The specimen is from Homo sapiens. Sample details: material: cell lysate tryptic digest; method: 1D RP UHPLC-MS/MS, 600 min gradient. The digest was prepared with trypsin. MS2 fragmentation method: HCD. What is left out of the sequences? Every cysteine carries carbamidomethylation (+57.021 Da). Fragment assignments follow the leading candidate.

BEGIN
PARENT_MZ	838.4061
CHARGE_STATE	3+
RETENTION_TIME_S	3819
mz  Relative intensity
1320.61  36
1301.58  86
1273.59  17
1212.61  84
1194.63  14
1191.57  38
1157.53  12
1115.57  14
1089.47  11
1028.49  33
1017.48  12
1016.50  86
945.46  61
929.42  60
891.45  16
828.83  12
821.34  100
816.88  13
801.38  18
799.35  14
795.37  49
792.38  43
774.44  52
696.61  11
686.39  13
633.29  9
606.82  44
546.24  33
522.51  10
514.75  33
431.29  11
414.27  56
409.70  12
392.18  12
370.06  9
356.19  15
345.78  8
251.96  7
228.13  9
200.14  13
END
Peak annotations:
414.27: y4+
686.39: y7+ +GSQ
945.46: y10+ +GSD
1016.50: y11+ +A
1115.57: y12+ +V
1212.61: y13+ +P
606.82: y13++
546.24: b5+
929.42: b9+
1028.49: b10+ +V
514.75: b10++
1157.53: b11+ +E
1301.58: b13+ +GS
392.18: b8-H2O++
1273.59: a13+
200.14: internal-QV-CO
228.13: internal-QV
Assignment: RACASPSAQVEGSPVAGSDGSQPAVK (0.90)
Precursor mass error: -0.5 ppm; Bonds covered: 10 of 25; From protein: Leucine-rich repeat and WD repeat-containing protein 1 (LRWD1, Q9UFC0); Protein's organism: Homo sapiens; Order not fixed by the main ion series: R1-S5, P6-Q9, G12-S13, G17-D19, G20-Q22, P23-K26